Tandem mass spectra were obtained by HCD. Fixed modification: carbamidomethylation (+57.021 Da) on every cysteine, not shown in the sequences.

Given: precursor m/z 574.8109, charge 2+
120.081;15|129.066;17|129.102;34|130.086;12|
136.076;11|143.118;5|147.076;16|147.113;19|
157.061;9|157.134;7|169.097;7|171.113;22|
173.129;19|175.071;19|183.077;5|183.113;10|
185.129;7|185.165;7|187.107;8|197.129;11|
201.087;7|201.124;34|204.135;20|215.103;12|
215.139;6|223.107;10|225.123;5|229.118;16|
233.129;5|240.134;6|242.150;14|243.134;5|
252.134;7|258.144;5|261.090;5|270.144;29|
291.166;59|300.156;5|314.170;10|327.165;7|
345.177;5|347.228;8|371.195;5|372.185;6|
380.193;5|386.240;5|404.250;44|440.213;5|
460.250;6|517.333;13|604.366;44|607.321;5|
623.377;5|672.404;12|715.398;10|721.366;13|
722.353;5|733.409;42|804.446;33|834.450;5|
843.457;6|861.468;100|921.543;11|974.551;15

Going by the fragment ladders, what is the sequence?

The 2+ precursor ion, m/z 574.8109, has neutral mass 1147.607 Da.

Reading from the C-terminal end, the y series starts at water plus a proton (19.018):
y1 147.113: +128.095 = K
y2 204.135: +57.022 = G
y3 291.166: +87.031 = S
y4 404.250: +113.084 = L/I
y5 517.333: +113.083 = L/I
y6 604.366: +87.033 = S
y7 733.409: +129.043 = E
y8 804.446: +71.037 = A
y9 861.468: +57.022 = G
y10 974.551: +113.083 = L/I
Remaining mass between the last y ion and MH+: 174.06 = tentatively S + S

Stepping through the b ions from the N-terminus, beginning from a proton (1.007):
b2 175.071: +174.064 = tentatively S + S
b4 345.177: +170.106 = a gap (could be A + V, or G + L/I, in either order)

These steps get as far as {174.064}LGAESLLSGK, leaving the gaps open. Mass does not tell L from I, so L stands for either.

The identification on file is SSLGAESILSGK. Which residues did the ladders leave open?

174.064 Da is SS, whose residues add up to 174.064.
Calculated mass 1147.608 Da; observed 1147.607 Da.

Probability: 99%
Fragment assignments: {"y1": 147.113, "y2": 204.135, "y3": 291.166, "y4": 404.250, "y5": 517.333, "y6": 604.366, "y7": 733.409, "y8": 804.446, "y9": 861.468, "y10": 974.551, "b2": 175.071, "b4": 345.177, "y1-H2O": 129.102, "y1-NH3": 130.086, "y2-NH3": 187.107, "y4-H2O": 386.240, "y7-H2O": 715.398, "y9-H2O": 843.457, "b2-H2O": 157.061, "b3-H2O": 270.144, "b4-H2O": 327.165, "a2": 147.076, "int(GA)": 129.066, "int(LG-CO)": 143.118, "int(LG)": 171.113, "int(SL-CO)": 173.129, "int(AE-H2O)": 183.077, "int(SL-H2O)": 183.113, "int(AE)": 201.087, "int(SL)": 201.124, "int(SLG-H2O)": 240.134, "int(LGA)": 242.150, "int(SLG)": 258.144, "int(LGAE)": 371.195}